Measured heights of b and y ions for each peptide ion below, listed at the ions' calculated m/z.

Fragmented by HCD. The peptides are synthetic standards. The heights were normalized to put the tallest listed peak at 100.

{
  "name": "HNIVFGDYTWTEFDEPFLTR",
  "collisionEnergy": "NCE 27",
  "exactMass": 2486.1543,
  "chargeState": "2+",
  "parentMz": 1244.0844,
  "data": {"252.109": [81, "b(2)"], "276.167": [7, "y(2)"], "365.193": [75, "b(3)"], "389.251": [9, "y(3)"], "464.262": [100, "b(4)"], "611.330": [49, "b(5)"], "633.372": [66, "y(5)"], "668.352": [11, "b(6)"], "762.414": [67, "y(6)"], "783.378": [55, "b(7)"], "877.441": [11, "y(7)"], "946.442": [24, "b(8)"], "1024.510": [22, "y(8)"], "1047.489": [29, "b(9)"], "1153.552": [13, "y(9)"], "1233.569": [8, "b(10)"], "1254.600": [33, "y(10)"], "1440.679": [34, "y(11)"], "1541.727": [26, "y(12)"], "1704.790": [22, "y(13)"], "1725.754": [23, "b(14)"], "1876.839": [22, "y(15)"]}
}

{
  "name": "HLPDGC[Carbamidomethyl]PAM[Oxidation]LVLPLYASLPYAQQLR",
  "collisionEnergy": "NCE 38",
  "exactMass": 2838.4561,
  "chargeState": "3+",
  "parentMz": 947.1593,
  "data": {"175.119": [11, "y(1)"], "251.150": [15, "b(2)"], "288.203": [4, "y(2)"], "340.645": [2, "b(6)^2"], "389.171": [10, "b(7)^2"], "416.262": [3, "y(3)"], "424.690": [15, "b(8)^2"], "438.240": [5, "y(7)^2"], "463.230": [2, "b(4)"], "498.207": [31, "b(9)^2"], "520.251": [1, "b(5)"], "544.320": [5, "y(4)"], "554.749": [13, "b(10)^2"], "604.284": [7, "b(11)^2"], "615.357": [10, "y(5)"], "660.826": [3, "b(12)^2"], "680.282": [26, "b(6)"], "709.352": [1, "b(13)^2"], "777.335": [1, "b(7)"], "778.421": [8, "y(6)"], "848.372": [14, "b(8)"], "875.473": [100, "y(7)"], "988.557": [10, "y(8)"], "995.407": [20, "b(9)"], "1075.589": [21, "y(9)"], "1108.491": [15, "b(10)"], "1146.627": [15, "y(10)"], "1207.560": [12, "b(11)"], "1309.690": [12, "y(11)"], "1320.644": [18, "b(12)"], "1422.774": [3, "y(12)"], "1519.827": [25, "y(13)"], "1632.911": [3, "y(14)"]}
}

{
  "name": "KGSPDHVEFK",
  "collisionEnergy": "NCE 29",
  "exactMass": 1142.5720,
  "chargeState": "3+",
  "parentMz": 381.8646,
  "data": {"147.113": [100, "y(1)"], "186.124": [4, "b(2)"], "273.156": [5, "b(3)"], "294.181": [77, "y(2)"], "311.651": [29, "b(6)^2"], "330.179": [30, "y(5)^2"], "361.185": [11, "b(7)^2"], "387.693": [5, "y(6)^2"], "423.224": [24, "y(3)"], "425.706": [20, "b(8)^2"], "436.219": [95, "y(7)^2"], "479.735": [18, "y(8)^2"], "485.235": [38, "b(5)"], "499.241": [37, "b(9)^2"], "508.246": [28, "y(9)^2"], "522.292": [34, "y(4)"], "622.294": [24, "b(6)"], "659.351": [28, "y(5)"], "774.378": [19, "y(6)"], "871.431": [26, "y(7)"]}
}

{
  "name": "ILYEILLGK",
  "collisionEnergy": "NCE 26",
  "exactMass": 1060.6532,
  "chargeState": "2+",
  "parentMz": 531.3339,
  "data": {"147.113": [1, "y(1)"], "204.134": [5, "y(2)"], "227.175": [44, "b(2)"], "317.218": [7, "y(3)"], "390.239": [3, "b(3)"], "418.250": [8, "y(7)^2"], "430.302": [6, "y(4)"], "474.792": [3, "y(8)^2"], "519.281": [7, "b(4)"], "543.386": [9, "y(5)"], "632.365": [5, "b(5)"], "672.429": [16, "y(6)"], "745.449": [2, "b(6)"], "835.492": [100, "y(7)"], "858.534": [1, "b(7)"], "948.576": [19, "y(8)"]}
}

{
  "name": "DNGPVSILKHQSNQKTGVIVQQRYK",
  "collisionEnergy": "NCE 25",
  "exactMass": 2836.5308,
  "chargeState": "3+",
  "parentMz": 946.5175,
  "data": {"147.113": [9, "y(1)"], "722.394": [15, "y(5)"], "821.463": [25, "y(6)"], "823.934": [60, "b(15)^2"], "824.960": [30, "y(14)^2"], "874.458": [12, "b(16)^2"], "888.989": [31, "y(15)^2"], "934.547": [27, "y(7)"], "952.503": [25, "b(18)^2"], "957.519": [100, "y(16)^2"], "1009.045": [24, "b(19)^2"], "1021.566": [36, "y(17)^2"], "1058.579": [19, "b(20)^2"], "1078.108": [43, "y(18)^2"], "1134.650": [21, "y(19)^2"], "1178.166": [33, "y(20)^2"], "1191.684": [23, "y(10)"]}
}

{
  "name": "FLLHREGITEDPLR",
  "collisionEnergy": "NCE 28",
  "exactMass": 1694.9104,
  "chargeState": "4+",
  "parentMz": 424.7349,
  "data": {"175.119": [46, "y(1)"], "193.132": [47, "y(3)^2"], "261.160": [20, "b(2)"], "288.203": [34, "y(2)"], "385.256": [100, "y(3)"], "398.727": [15, "b(6)^2"], "427.238": [14, "b(7)^2"], "483.780": [25, "b(8)^2"], "500.283": [18, "y(4)"], "534.303": [30, "b(9)^2"], "593.315": [4, "y(10)^2"], "598.825": [29, "b(10)^2"], "629.325": [6, "y(5)"], "656.338": [21, "b(11)^2"], "796.446": [6, "b(6)"]}
}

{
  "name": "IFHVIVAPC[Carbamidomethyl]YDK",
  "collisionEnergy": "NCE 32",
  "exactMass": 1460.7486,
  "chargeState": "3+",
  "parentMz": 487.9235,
  "data": {"147.113": [14, "y(1)"], "249.147": [1, "b(4)^2"], "262.140": [13, "y(2)"], "293.121": [1, "y(4)^2"], "305.689": [4, "b(5)^2"], "341.647": [81, "y(5)^2"], "355.223": [1, "b(6)^2"], "377.165": [6, "y(6)^2"], "398.219": [55, "b(3)"], "425.203": [30, "y(3)"], "497.287": [67, "b(4)"], "585.234": [40, "y(4)"], "601.305": [1, "y(10)^2"], "610.371": [49, "b(5)"], "674.840": [1, "y(11)^2"], "682.286": [100, "y(5)"], "709.440": [21, "b(6)"], "753.324": [17, "y(6)"], "780.477": [5, "b(7)"], "852.392": [5, "y(7)"], "965.476": [2, "y(8)"], "1064.544": [2, "y(9)"]}
}

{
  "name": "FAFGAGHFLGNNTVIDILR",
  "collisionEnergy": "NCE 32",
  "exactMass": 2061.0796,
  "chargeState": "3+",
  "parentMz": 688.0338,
  "data": {"175.119": [20, "y(1)"], "219.113": [55, "b(2)"], "288.203": [7, "y(2)"], "315.203": [3, "y(5)^2"], "366.181": [5, "b(3)"], "401.287": [32, "y(3)"], "423.203": [2, "b(4)"], "494.240": [3, "b(5)"], "516.314": [38, "y(4)"], "560.272": [5, "b(11)^2"], "617.294": [17, "b(12)^2"], "629.398": [100, "y(5)"], "667.817": [7, "b(13)^2"], "728.466": [53, "y(6)"], "756.420": [6, "y(13)^2"], "784.931": [4, "y(14)^2"], "820.449": [3, "y(15)^2"], "829.514": [17, "y(7)"], "835.389": [5, "b(8)"], "848.960": [15, "y(16)^2"], "922.494": [30, "y(17)^2"], "943.557": [6, "y(8)"], "948.473": [5, "b(9)"], "958.013": [10, "y(18)^2"], "1005.494": [5, "b(10)"], "1057.600": [3, "y(9)"], "1114.621": [15, "y(10)"], "1119.537": [6, "b(11)"], "1227.706": [12, "y(11)"], "1233.580": [2, "b(12)"], "1374.774": [8, "y(12)"]}
}

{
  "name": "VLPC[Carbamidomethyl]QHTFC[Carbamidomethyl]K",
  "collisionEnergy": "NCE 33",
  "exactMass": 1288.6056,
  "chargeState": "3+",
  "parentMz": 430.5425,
  "data": {"147.113": [27, "y(1)"], "213.160": [31, "b(2)"], "307.143": [46, "y(2)"], "346.663": [2, "y(5)^2"], "454.212": [23, "y(3)"], "490.707": [32, "y(7)^2"], "539.234": [100, "y(8)^2"], "555.260": [30, "y(4)"], "595.776": [3, "y(9)^2"], "692.318": [25, "y(5)"], "820.377": [13, "y(6)"], "980.408": [29, "y(7)"]}
}

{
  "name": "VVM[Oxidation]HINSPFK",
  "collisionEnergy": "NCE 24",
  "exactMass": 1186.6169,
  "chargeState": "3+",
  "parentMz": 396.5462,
  "data": {"147.113": [9, "y(1)"], "199.144": [9, "b(2)"], "242.123": [1, "b(4)^2"], "294.181": [2, "y(2)"], "298.665": [1, "b(5)^2"], "346.180": [1, "b(3)"], "353.200": [2, "y(6)^2"], "355.686": [1, "b(6)^2"], "391.234": [7, "y(3)"], "399.202": [3, "b(7)^2"], "421.730": [16, "y(7)^2"], "447.729": [2, "b(8)^2"], "478.266": [7, "y(4)"], "483.238": [3, "b(4)"], "495.247": [87, "y(8)^2"], "544.781": [100, "y(9)^2"], "592.309": [14, "y(5)"], "705.393": [11, "y(6)"], "797.397": [2, "b(7)"], "842.452": [18, "y(7)"]}
}

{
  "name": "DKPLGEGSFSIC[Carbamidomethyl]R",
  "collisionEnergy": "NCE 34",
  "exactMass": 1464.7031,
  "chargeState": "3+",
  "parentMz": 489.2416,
  "data": {"175.119": [19, "y(1)"], "224.620": [1, "y(3)^2"], "244.129": [3, "b(2)"], "268.136": [1, "y(4)^2"], "335.150": [30, "y(2)"], "341.671": [2, "y(5)^2"], "448.234": [35, "y(3)"], "511.287": [5, "b(5)"], "535.266": [100, "y(4)"], "640.330": [2, "b(6)"], "682.334": [33, "y(5)"], "697.352": [9, "b(7)"], "769.366": [6, "y(6)"], "784.384": [8, "b(8)"], "826.388": [12, "y(7)"], "1012.452": [6, "y(9)"]}
}

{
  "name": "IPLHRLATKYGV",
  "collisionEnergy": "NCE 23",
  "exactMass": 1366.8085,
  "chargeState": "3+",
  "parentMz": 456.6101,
  "data": {"118.086": [1, "y(1)"], "175.108": [1, "y(2)"], "211.144": [5, "b(2)"], "309.198": [1, "b(5)^2"], "324.228": [1, "b(3)"], "338.171": [1, "y(3)"], "401.258": [1, "b(7)^2"], "454.272": [2, "y(8)^2"], "466.266": [1, "y(4)"], "515.830": [1, "b(9)^2"], "522.801": [14, "y(9)^2"], "567.314": [1, "y(5)"], "579.343": [31, "y(10)^2"], "627.870": [100, "y(11)^2"], "751.435": [1, "y(7)"]}
}